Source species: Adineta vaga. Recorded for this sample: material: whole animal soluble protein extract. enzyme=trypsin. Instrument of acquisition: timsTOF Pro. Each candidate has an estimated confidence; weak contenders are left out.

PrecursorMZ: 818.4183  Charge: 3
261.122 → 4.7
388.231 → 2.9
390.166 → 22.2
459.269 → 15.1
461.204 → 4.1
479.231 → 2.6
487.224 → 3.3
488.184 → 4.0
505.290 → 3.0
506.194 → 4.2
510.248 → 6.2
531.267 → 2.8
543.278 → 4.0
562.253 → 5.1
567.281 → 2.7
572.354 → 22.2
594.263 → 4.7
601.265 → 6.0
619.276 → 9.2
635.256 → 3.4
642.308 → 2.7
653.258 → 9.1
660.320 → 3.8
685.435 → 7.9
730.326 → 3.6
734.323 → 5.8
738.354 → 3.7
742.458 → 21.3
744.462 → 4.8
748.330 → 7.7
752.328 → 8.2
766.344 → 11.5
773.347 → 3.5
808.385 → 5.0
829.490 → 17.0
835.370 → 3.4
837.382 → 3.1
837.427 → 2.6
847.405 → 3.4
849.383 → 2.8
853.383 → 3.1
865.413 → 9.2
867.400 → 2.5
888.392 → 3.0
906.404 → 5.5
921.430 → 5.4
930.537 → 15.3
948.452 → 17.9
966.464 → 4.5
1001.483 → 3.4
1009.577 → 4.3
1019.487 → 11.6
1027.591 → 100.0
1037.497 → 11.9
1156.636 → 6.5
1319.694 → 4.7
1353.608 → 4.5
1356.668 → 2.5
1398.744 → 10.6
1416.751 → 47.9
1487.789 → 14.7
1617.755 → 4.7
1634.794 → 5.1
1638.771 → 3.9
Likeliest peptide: ISADTMFVTAPYEPTSGIIAVNR (0.99)
Modifications: none | Molecular formula: C109H173N27O35S | Monoisotopic mass: 2452.2308 Da | Precursor mass error: +0.9 ppm | Explained intensity: 75% | Backbone bonds with an ion: 15 of 22 | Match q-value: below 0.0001 | Measured neutral mass: 2452.233 Da
Annotated peaks:
| m/z | ion |
|---|---|
| 261.12 | int PY |
| 388.23 | y3 |
| 390.17 | int PYE |
| 459.27 | y4 |
| 461.20 | int APYE |
| 479.23 | int TMFV |
| 505.29 | y10-H2O^2 |
| 572.35 | y5 |
| 601.27 | b6-H2O |
| 619.28 | b6 |
| 685.44 | y6 |
| 738.35 | a7 |
| 742.46 | y7 |
| 748.33 | b7-H2O |
| 766.34 | b7 |
| 829.49 | y8 |
| 847.41 | b8-H2O |
| 865.41 | b8 |
| 930.54 | y9 |
| 948.45 | b9-H2O |
| 966.46 | b9 |
| 1009.58 | y10-H2O |
| 1019.49 | b10-H2O |
| 1027.59 | y10 |
| 1037.50 | b10 |
| 1156.64 | y11 |
| 1319.69 | y12 |
| 1398.74 | y13-H2O |
| 1416.75 | y13 |
| 1487.79 | y14 |